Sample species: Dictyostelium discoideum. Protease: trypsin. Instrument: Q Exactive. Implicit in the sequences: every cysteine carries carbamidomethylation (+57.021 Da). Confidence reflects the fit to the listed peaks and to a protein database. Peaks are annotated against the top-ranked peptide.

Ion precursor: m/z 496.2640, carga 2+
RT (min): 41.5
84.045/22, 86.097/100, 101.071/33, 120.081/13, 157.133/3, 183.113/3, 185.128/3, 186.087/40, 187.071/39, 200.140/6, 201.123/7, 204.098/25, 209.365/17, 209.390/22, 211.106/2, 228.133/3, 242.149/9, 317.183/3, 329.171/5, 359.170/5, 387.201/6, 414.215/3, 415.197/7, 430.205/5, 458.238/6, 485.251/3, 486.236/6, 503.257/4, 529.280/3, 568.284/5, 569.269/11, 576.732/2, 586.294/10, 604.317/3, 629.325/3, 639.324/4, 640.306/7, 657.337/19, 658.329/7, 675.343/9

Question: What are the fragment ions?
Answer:
ion	m/z
immonium Q-NH3	84.045
immonium L/I	86.097
a1+	101.071
immonium F	120.081
AI-CO internal	157.133
AI internal	185.128
y2-H2O+	186.087
y2-NH3+	187.071
a2+	200.140
y2+	204.098
b2-NH3+	211.106
b2+	228.133
IQ internal	242.149
y3+	317.183
b4-H2O+	414.215
b4-NH3+	415.197
b5-H2O+	485.251
b5-NH3+	486.236
b5+	503.257
b6-H2O+	586.294
b6+	604.317
b7-H2O+	657.337
b7-NH3+	658.329
b7+	675.343

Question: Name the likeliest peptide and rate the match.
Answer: QVGFATAIQG [0.99]